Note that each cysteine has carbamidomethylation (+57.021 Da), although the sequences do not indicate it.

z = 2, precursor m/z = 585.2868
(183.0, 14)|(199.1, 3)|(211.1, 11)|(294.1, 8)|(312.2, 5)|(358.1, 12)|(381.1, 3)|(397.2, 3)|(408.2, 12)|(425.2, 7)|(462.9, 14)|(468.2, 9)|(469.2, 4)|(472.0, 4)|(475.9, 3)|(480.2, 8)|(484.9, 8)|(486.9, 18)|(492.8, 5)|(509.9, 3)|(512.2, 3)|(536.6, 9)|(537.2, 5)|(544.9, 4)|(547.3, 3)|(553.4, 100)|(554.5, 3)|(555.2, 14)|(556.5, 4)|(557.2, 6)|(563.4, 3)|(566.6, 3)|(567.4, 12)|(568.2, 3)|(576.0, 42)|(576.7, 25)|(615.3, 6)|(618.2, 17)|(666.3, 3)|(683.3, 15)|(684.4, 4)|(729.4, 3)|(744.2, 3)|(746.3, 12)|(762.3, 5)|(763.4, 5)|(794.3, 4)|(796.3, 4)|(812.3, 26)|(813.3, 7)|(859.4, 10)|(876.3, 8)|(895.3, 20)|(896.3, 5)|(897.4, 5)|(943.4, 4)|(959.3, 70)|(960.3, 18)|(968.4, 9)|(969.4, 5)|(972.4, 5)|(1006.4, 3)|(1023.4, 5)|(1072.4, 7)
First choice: PIM[+15.9949]EQFNFK (very strong, 99%)
Mods: oxidation on M3
Calculated monoisotopic mass: 1168.5587 Da
Matched intensity: 47%
Bonds covered: 8 of 8
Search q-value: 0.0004
Neutral mass: 1168.559 Da
Peptide ends: one end was not made by the enzyme
Stretches of unproven order: none
Peak identities:
(183.0, 14) [a2]|(199.1, 3) [?]|(211.1, 11) [b2]|(294.1, 8) [y2]|(312.2, 5) [?]|(358.1, 12) [b3]|(381.1, 3) [?]|(397.2, 3) [?]|(408.2, 12) [y3]|(425.2, 7) [?]|(462.9, 14) [?]|(468.2, 9) [?]|(469.2, 4) [?]|(472.0, 4) [?]|(475.9, 3) [?]|(480.2, 8) [y7^2]|(484.9, 8) [?]|(486.9, 18) [?]|(492.8, 5) [?]|(509.9, 3) [?]|(512.2, 3) [?]|(536.6, 9) [y8^2]|(537.2, 5) [?]|(544.9, 4) [?]|(547.3, 3) [?]|(553.4, 100) [?]|(554.5, 3) [?]|(555.2, 14) [y4]|(556.5, 4) [?]|(557.2, 6) [?]|(563.4, 3) [?]|(566.6, 3) [?]|(567.4, 12) [?]|(568.2, 3) [?]|(576.0, 42) [prec-H2O^2]|(576.7, 25) [?]|(615.3, 6) [b5]|(618.2, 17) [?]|(666.3, 3) [y5-NH3]|(683.3, 15) [y5]|(684.4, 4) [y5+i]|(729.4, 3) [?]|(744.2, 3) [b6-H2O]|(746.3, 12) [?]|(762.3, 5) [b6]|(763.4, 5) [?]|(794.3, 4) [y6-H2O]|(796.3, 4) [?]|(812.3, 26) [y6]|(813.3, 7) [y6+i]|(859.4, 10) [b7-NH3]|(876.3, 8) [b7]|(895.3, 20) [?]|(896.3, 5) [?]|(897.4, 5) [?]|(943.4, 4) [?]|(959.3, 70) [y7]|(960.3, 18) [y7+i]|(968.4, 9) [?]|(969.4, 5) [?]|(972.4, 5) [?]|(1006.4, 3) [b8-NH3]|(1023.4, 5) [b8]|(1072.4, 7) [y8]

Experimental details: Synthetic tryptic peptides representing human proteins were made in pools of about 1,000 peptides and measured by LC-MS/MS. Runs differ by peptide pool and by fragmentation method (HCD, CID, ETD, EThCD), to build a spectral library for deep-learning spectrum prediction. The sample: run type: standard; material: synthetic tryptic peptide pool. Fragmentation by CID; spectra measured on Orbitrap Fusion ETD. Fragment m/z values are accurate only to about 0.5. Source: synthetic peptides.